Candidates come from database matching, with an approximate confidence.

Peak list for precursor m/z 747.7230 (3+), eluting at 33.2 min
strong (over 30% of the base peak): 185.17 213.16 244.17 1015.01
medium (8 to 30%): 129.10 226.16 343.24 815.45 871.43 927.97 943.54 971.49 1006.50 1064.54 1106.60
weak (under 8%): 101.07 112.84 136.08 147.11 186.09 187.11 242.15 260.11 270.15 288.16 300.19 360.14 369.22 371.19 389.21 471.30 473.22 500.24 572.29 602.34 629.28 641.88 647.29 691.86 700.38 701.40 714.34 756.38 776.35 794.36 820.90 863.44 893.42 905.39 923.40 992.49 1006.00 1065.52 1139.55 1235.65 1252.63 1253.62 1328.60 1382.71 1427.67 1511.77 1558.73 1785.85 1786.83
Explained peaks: y1 +K 147.11, y2 +P 244.17, y3 +V 343.24, y4 +Q 471.30, y5 +M 602.34, y6 +V 701.40, y7 +N 815.45, y8 +K 943.54, y9 +Y 1106.60, y10 +E 1235.65, y11 +F 1382.71, y11^2 691.86, y12 +E 1511.77, y12^2 756.38, y13^2 +E 820.90, y14^2 +T 871.43, y15^2 +L 927.97, y16^2 +S 971.49, y17^2 +S 1015.01, y18^2 +V 1064.54, b2 +IV 213.16, b3 +S 300.19, y1-18 129.10, y2-18 226.16, y17-18^2 1006.00, b4-18 369.22, a2 185.17, int. VS 187.11, int. MQ 260.11, int. SSL-18 270.15, int. SSL 288.16, int. TEE 360.14, int. SSLT 389.21, int. NVMQ 473.22, imm(Q) 101.07, imm(Y) 136.08, y17-18^2 13C 1006.50
Proposed peptides:
  IVSSLTEEFEYKNVMQVPK - 99%
Molecular formula: C101H161N23O32S; Error: +3.3 ppm; Intensity explained: 83%; Cleavages seen: 18 of 18; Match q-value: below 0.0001; Protein: Large ribosomal subunit protein uL5 (rplE, F0RF04); Neutral mass: 2240.147 Da; Order not fixed by the main ion series: none

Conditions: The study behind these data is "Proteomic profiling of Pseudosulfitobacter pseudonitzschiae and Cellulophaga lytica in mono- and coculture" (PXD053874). The study covers Cellulophaga lytica and Pseudosulfitobacter pseudonitzschiae. Recorded for this sample: material: cells from agar colonies; medium: RMAR agar (1.2% agar). The digesting enzyme was trypsin. The spectra come from Orbitrap Exploris 480, and fragmentation was by HCD.